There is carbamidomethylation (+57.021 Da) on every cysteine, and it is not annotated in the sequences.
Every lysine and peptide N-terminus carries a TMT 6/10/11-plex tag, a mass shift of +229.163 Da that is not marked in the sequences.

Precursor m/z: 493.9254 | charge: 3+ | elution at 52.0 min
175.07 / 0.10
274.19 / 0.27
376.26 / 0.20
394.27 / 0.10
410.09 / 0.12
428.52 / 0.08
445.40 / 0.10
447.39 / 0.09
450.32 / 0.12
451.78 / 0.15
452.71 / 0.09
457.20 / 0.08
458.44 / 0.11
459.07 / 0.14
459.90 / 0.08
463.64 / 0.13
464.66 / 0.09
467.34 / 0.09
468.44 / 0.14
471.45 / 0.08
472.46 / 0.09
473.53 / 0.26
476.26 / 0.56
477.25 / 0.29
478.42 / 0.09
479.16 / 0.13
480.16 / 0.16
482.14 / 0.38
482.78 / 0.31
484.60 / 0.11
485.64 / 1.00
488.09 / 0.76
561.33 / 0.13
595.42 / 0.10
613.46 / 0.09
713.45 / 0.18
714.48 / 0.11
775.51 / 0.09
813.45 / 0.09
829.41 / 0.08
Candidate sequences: {"QTLENSQTSSR": 0.90}
Chemical formula: C56[13C]4H103N18[15N]O24; Explained intensity: 17%; Backbone bonds with an ion: 4 of 10; Source protein: Nuclear receptor coactivator 4 (NCOA4, Q13772); Protein positions: 232-242; Precursor neutral mass: 1478.754 Da; Residues the ladder does not order: Q1-T2, L3-S6, T8-S10
Interpreted peaks:
175.07,y1
450.32,y4
459.07,b2
451.78,b6^2
488.09,parent-H2O^3

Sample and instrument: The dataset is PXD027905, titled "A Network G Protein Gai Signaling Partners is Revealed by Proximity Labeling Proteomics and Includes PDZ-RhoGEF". Sample source (organism): Homo sapiens. enzyme=trypsin. The measurements used Orbitrap Fusion as the mass spectrometer and CID for fragmentation. The fragment scans are low resolution (about ±0.5 m/z).